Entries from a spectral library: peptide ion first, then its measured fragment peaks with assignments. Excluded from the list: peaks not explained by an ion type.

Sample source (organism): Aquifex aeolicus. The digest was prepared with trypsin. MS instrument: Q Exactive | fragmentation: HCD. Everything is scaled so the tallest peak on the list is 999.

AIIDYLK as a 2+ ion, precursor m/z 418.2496
157.134  999 "a2"
185.129  201 "b2"
201.124  142 "int(ID-CO)"
229.119  103 "int(ID)"
249.159  62 "int(YL-CO)"
251.103  50 "int(DY-CO)"
260.196  192 "y2"
277.155  43 "int(YL)"
279.097  80 "int(DY)"
392.181  329 "int(IDY)"
423.261  193 "y3"
538.288  208 "y4"
651.372  821 "y5"
ID confidence: 98%

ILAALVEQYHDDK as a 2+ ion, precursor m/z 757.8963
157.133  113 "int(LA-CO)"
185.129  135 "int(LA)"
199.181  915 "a2"
227.175  915 "b2"
256.166  503 "int(LAA)"
258.108  117 "int(EQ)"
262.140  208 "y2"
284.197  80 "int(ALV)"
298.212  742 "b3"
341.255  189 "a4"
369.250  597 "b4"
377.168  175 "y3"
454.340  115 "a5"
482.333  151 "b5"
514.226  489 "y4"
517.236  83 "y8++"
573.780  100 "y9++"
609.290  77 "y10++"
644.813  270 "y11++"
677.288  347 "y5"
788.322  109 "y6-NH3"
805.352  238 "y6"
916.383  164 "y7-H2O"
934.391  704 "y7"
1033.455  999 "y8"
1138.622  89 "b10"
1146.543  692 "y9"
1217.584  592 "y10"
1288.619  938 "y11"
1401.717  111 "y12"
ID confidence: 99%

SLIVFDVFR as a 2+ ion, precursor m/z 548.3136
158.092  25 "y1-NH3"
173.128  798 "a2"
175.119  166 "y1"
185.165  271 "int(IV-CO)"
187.107  57 "int(DV-CO)"
201.123  613 "b2"
213.159  131 "int(IV)"
215.103  34 "int(DV)"
219.149  27 "int(VF-CO)"
247.142  31 "int(VF)"
305.161  47 "y2-NH3"
314.207  213 "b3"
322.186  38 "y2"
362.170  68 "int(VFD)"
421.255  290 "y3"
536.282  178 "y4"
683.349  826 "y5"
782.419  999 "y6"
895.501  549 "y7"
ID confidence: 99%

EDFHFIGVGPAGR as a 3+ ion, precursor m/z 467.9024
175.120  104 "y1"
200.619  656 "y4++"
229.130  321 "y5++"
232.141  180 "y2"
303.177  534 "y3"
327.203  74 "int(IGVG)"
400.231  568 "y4"
440.228  89 "y5-NH3"
457.251  999 "y5"
511.191  284 "b4-H2O"
529.201  153 "b4"
556.324  72 "y6"
613.342  274 "y7"
648.281  87 "a5"
658.260  214 "b5-H2O"
676.275  156 "b5"
771.348  125 "b6-H2O"
828.370  404 "b7-H2O"
846.378  238 "b7"
ID confidence: 99%

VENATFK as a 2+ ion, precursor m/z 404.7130
201.123  860 "a2"
229.118  355 "b2"
294.182  561 "y2"
395.226  402 "y3"
466.269  115 "y4"
563.275  117 "y5-NH3"
580.304  999 "y5"
691.340  176 "y6-H2O"
709.348  981 "y6"
ID confidence: 99%